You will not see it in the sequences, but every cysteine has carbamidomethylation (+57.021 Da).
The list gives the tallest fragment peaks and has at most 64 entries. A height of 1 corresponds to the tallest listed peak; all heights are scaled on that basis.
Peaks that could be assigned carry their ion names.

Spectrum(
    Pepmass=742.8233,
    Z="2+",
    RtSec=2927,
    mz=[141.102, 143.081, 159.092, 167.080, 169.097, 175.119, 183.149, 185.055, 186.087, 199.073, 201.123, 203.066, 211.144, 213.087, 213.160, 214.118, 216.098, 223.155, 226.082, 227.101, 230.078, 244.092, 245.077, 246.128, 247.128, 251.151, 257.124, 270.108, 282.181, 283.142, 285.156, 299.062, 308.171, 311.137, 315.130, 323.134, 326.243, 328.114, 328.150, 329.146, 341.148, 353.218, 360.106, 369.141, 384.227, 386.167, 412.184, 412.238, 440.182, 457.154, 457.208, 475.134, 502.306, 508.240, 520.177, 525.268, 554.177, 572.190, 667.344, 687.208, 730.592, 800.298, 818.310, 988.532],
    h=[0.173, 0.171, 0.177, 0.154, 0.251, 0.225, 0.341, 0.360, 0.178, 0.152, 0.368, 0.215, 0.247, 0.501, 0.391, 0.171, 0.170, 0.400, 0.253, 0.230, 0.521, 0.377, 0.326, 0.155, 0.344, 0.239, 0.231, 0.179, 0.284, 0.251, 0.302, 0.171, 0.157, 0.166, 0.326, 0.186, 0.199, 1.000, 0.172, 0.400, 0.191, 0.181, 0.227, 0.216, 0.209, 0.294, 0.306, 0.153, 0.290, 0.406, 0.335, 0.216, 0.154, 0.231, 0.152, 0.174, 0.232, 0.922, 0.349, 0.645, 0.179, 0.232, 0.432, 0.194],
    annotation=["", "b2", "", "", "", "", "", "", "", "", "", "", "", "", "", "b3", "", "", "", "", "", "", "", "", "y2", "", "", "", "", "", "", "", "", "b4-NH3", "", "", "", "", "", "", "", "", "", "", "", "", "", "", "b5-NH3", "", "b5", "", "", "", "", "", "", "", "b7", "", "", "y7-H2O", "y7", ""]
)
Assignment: AAANEPLPDDEDDL [fair]
Observed mass: 1483.632 Da

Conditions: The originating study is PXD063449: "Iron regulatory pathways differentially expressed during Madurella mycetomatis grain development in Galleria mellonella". This one is from Madurella mycetomatis. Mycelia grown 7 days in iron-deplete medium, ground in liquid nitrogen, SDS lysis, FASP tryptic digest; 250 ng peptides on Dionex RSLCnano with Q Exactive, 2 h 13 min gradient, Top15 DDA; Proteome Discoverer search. Experimental condition: strain: MM55; material: mycelia; treatment: iron limitation; time: 7 days; medium: iron-deplete yeast nitrogen base with glucose and glutamine, pH 6.5; extract: SDS lysate, FASP tryptic digest. The proteins had been digested by trypsin. Spectra were recorded on Q Exactive using HCD fragmentation.